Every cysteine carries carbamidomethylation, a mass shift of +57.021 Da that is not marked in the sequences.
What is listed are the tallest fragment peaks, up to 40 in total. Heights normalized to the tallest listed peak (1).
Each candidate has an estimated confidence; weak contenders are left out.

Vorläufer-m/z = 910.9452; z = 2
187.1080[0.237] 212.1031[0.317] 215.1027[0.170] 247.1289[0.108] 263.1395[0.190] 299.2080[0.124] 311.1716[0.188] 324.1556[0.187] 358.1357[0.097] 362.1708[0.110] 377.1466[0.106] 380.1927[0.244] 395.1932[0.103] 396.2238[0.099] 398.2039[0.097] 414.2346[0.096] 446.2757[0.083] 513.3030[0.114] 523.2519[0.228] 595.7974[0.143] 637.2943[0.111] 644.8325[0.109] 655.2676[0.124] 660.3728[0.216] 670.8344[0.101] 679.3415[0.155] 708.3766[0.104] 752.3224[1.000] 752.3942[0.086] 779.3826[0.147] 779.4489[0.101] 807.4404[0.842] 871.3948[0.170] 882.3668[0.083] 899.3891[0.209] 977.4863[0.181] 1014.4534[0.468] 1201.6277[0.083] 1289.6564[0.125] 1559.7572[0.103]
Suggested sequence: KAVDVFFPPEAQNDFP 90%
Chemical formula: C86H121N19O25 | Calculated monoisotopic mass: 1819.8781 Da | Precursor mass error: -1.2 ppm | Explained intensity: 48% | Order not shown by the fragments: K1-V3, P8-A11, Q12-D14, F15-P16
Ions assigned:
b7	807.4404
y9	1014.4534
internal-PPEAQ	523.2519
b6	660.3728
y8-H2O	899.3891
y2	263.1395
internal-PPE	324.1556
b3	299.2080
internal-PEAQND	655.2676
b5	513.3030
internal-PPEAQN	637.2943
internal-DVF	362.1708
internal-NDF	377.1466
internal-PPEA	395.1932
a7	779.4489
b4-H2O	396.2238
internal-QND	358.1357
b4	414.2346
b11	1201.6277

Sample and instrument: The peptides were analyzed without enzymatic digestion. Recorded on Q Exactive.